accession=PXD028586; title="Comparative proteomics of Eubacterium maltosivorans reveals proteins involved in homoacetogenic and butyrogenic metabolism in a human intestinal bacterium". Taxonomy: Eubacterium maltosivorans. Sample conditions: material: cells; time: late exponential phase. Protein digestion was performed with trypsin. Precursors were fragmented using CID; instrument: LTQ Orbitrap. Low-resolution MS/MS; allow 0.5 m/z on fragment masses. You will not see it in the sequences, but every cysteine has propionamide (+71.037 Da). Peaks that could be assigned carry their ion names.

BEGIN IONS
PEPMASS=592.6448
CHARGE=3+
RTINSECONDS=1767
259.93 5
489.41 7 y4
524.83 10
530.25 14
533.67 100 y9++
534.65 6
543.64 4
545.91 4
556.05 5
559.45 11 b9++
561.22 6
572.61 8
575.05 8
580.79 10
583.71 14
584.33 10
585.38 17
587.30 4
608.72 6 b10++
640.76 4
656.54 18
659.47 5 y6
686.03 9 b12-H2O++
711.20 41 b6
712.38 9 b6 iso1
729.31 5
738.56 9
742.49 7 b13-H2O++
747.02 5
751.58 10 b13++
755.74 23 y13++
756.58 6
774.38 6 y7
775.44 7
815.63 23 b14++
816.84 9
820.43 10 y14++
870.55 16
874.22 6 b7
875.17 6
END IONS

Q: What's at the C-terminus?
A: Lysine, i.e. K.

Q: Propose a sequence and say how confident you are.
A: HETEVDYKDVATLKK
Conf.: very strong, 99%
Alternatives: none

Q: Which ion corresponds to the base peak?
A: At m/z 533.67 the ion is y9++, which denotes the last 9 residues (YKDVATLKK), charge 2+.

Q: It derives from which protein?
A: Small ribosomal subunit protein bS18 (rpsR, A0A4P9C9Q1), residues 18 to 32.